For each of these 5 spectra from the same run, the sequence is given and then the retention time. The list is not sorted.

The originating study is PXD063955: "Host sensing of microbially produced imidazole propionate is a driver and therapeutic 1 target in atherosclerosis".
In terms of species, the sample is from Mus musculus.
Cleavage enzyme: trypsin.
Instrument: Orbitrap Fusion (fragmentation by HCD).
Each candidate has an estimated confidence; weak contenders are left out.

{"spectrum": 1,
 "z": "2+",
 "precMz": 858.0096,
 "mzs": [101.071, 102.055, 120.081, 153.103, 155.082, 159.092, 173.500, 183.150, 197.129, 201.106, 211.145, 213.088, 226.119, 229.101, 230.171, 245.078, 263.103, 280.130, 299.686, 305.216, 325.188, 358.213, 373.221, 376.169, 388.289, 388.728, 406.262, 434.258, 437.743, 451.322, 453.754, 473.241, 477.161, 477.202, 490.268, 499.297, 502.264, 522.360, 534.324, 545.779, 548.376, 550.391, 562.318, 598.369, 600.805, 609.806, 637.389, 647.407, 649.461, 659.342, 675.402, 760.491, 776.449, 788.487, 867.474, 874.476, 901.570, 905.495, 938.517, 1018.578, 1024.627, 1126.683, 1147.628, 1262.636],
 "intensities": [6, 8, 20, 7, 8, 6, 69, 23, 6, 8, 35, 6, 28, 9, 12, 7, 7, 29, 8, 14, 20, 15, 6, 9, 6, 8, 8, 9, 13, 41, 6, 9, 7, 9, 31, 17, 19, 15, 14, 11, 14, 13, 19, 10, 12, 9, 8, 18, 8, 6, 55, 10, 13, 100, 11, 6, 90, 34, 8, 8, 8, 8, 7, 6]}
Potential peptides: {"(tmtpro)-EQLIIPQVPLFN": 0.99}
Marked peaks: b4 at 788.487 | b5 at 901.570 | b3 at 675.402 | y4 at 490.268 | y2 at 280.130 | imm(F) at 120.081 | PQV internal at 325.188 | b2 at 562.318 | a3 at 647.407 | PLF internal at 358.213 | a2 at 534.324 | tag ion at 305.216 | a4 at 760.491 | y4-NH3 at 473.241 | b1 at 434.258 | a1 at 406.262 | b7 at 1126.683 | imm(E) at 102.055 | y2-NH3 at 263.103 | imm(Q) at 101.071
Eluted at 351.1 min

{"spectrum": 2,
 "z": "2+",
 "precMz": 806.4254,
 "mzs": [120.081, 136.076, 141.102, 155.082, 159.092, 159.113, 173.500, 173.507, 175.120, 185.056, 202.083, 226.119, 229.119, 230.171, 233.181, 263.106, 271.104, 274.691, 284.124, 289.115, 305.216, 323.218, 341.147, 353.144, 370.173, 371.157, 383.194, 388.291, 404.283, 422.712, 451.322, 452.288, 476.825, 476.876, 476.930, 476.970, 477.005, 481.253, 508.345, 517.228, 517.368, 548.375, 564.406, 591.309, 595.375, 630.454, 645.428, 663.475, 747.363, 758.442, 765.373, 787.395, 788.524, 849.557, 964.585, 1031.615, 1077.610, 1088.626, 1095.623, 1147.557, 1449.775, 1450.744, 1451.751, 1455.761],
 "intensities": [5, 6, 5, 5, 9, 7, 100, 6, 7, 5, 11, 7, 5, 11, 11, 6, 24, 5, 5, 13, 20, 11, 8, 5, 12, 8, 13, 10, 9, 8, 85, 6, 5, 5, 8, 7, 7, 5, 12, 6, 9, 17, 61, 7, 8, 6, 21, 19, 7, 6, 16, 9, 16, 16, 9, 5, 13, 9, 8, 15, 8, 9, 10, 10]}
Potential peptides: {"SNSVEMDWVLK(tmtpro)": 0.99}
Marked peaks: y1 at 451.322 | y2 at 564.406 | b3-H2O at 271.104 | tag ion at 305.216 | y3 at 663.475 | y4 at 849.557 | b3 at 289.115 | y6-H2O at 1077.610 | b4-H2O at 370.173 | b2 at 202.083 | imm(W) at 159.092 | y5 at 964.585 | y6 at 1095.623 | b4-NH3 at 371.157 | b5 at 517.228 | b2-NH3 at 185.056
Eluted at 197.6 min

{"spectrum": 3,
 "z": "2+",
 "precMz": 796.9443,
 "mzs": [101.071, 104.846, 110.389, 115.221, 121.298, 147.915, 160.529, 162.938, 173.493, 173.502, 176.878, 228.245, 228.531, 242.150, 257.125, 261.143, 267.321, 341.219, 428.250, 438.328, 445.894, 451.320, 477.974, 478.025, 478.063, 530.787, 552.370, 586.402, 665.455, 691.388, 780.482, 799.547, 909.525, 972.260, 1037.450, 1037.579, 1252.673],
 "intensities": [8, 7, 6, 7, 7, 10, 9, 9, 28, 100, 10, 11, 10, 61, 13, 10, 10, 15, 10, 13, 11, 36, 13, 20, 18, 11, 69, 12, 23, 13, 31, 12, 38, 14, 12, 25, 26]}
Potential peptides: {"LQVSQQEDITK(tmtpro)": 0.99}
Marked peaks: y2 at 552.370 | b2 at 242.150 | y5 at 909.525 | y1 at 451.320 | y4 at 780.482 | y8 at 1252.673 | y6 at 1037.579 | y3 at 665.455 | b3 at 341.219 | QQ internal at 257.125 | b4 at 428.250 | imm(Q) at 101.071
Eluted at 78.7 min

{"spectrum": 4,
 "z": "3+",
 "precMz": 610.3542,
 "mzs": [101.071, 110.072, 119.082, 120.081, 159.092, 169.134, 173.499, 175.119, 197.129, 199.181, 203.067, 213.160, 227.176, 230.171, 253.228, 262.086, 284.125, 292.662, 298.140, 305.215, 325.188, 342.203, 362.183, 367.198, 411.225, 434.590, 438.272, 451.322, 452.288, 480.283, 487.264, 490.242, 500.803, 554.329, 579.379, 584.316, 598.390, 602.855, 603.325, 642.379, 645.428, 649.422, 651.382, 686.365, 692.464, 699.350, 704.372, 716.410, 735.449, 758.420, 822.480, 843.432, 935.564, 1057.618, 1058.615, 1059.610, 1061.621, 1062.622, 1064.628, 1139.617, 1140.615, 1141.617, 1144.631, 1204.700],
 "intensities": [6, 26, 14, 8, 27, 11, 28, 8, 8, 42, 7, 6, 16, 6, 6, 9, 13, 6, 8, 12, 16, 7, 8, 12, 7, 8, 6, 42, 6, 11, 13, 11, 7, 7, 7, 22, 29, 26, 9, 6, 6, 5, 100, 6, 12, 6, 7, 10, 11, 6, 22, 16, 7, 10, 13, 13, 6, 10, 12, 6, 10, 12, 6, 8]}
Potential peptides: {"LLDSVPPTAISHFK(tmtpro)": 0.99}
Marked peaks: y9++ at 651.382 | a2 at 199.181 | y1 at 451.322 | y2 at 598.390 | imm(H) at 110.072 | y8++ at 602.855 | y4 at 822.480 | b2 at 227.176 | PPTA internal at 367.198 | tag ion at 305.215 | y3 at 735.449 | VP-CO internal at 169.134 | PPTAI internal at 480.283 | imm(F) at 120.081 | y8 at 1204.700 | VP internal at 197.129 | b4-H2O at 411.225 | b3 at 342.203 | DS internal at 203.067 | y7++ at 554.329 | y5 at 935.564 | y9-H2O++ at 642.379
Eluted at 159.2 min

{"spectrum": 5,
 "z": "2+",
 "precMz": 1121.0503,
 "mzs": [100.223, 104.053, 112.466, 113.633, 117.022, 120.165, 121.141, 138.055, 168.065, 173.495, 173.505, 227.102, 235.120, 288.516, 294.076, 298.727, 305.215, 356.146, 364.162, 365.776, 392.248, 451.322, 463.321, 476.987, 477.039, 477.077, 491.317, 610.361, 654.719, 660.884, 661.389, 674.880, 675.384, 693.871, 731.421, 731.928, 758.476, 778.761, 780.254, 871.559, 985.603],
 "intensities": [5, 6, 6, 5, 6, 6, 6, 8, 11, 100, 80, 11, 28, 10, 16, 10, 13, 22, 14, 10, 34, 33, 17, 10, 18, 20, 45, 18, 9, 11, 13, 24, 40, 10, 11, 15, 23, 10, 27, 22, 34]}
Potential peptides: {"(tmtpro)-SVPGILNPHEIPEEMC(cam)D": 0.99}
Marked peaks: b2 at 491.317 | b1 at 392.248 | b7 at 985.603 | y6 at 780.254 | b10++ at 674.880 | b5 at 758.476 | b6 at 871.559 | PEE internal at 356.146 | b9++ at 610.361 | a2 at 463.321 | y2 at 294.076 | b11++ isotope at 731.928 | PHE internal at 364.162 | tag ion at 305.215 | b11++ at 731.421 | imm(M) at 104.053
Eluted at 222.8 min